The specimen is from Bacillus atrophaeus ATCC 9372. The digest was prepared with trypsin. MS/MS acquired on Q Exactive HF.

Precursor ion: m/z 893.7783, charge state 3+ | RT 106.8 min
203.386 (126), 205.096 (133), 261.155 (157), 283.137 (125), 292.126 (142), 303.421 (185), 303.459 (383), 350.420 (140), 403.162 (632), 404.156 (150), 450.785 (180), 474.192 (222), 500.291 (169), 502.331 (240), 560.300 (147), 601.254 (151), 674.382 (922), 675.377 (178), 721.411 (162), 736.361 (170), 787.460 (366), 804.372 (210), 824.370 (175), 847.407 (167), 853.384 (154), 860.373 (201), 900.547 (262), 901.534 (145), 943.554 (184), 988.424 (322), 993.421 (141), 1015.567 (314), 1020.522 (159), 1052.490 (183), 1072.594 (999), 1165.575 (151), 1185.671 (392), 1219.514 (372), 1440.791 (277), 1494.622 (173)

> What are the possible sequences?
  [Gln->pyro-Glu]-QYQAKEEQSSGFQLGDLIGDKLNK [99%]

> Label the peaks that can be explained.
205.096 is internal GF, 261.155 is y2, 292.126 is internal YQ, 403.162 is b3, 450.785 is y8^2, 474.192 is b4, 502.331 is y4, 601.254 is b11-H2O^2, 674.382 is y6, 787.460 is y7, 804.372 is b14^2, 824.370 is b15-NH3^2, 860.373 is b7, 900.547 is y8, 988.424 is b8, 1015.567 is y9, 1072.594 is y10, 1185.671 is y11, 1219.514 is b11, 1494.622 is b13

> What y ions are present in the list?
y2, y4, y6, y7, y8, y9, y10 and y11.

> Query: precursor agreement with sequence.
The calculated value is m/z 893.7802, and the resulting error is -2.1 ppm.

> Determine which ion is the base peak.
The peak at m/z 1072.594 belongs to y10, i.e. the last 10 residues (GDLIGDKLNK), charge 1+.